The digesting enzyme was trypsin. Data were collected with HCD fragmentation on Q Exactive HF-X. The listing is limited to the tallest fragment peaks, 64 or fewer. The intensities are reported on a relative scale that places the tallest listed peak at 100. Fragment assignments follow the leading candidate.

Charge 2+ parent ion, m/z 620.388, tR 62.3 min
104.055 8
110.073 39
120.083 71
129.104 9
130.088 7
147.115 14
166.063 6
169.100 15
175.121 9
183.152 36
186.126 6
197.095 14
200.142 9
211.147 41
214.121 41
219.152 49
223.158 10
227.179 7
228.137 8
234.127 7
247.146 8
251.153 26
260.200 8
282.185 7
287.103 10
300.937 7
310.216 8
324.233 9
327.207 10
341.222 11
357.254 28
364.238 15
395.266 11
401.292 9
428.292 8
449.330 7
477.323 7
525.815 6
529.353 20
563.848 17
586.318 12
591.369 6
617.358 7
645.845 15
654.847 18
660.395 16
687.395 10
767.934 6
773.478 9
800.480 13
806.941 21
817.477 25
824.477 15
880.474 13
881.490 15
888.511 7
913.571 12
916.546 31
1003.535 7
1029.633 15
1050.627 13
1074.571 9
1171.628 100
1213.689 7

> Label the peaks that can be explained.
147.115 [y1 +K], 260.200 [y2 +L], 617.358 [y5 +LDE], 817.477 [y7 +TV], 916.546 [y8 +V], 1029.633 [y9 +I], 563.848 [y10^2 +P], 211.147 [b2 +LP], 324.233 [b3 +I], 129.104 [y1-H2O], 130.088 [y1-NH3], 183.152 [a2], 310.216 [internal-PIV]

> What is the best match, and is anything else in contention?
LPIVTVLDELK - 0.99
Likely co-fragmented peptide: VNLILHPADDLMQILR, charge 3, m/z 621.03; its peaks: 175.121 [y1], 214.121 [b2], 327.207 [b3], 401.292 [y3], 529.353 [y4], 660.395 [y5], 773.478 [y6], 888.511 [y7], 1003.535 [y8], 1074.571 [y9], 1171.628 [y10]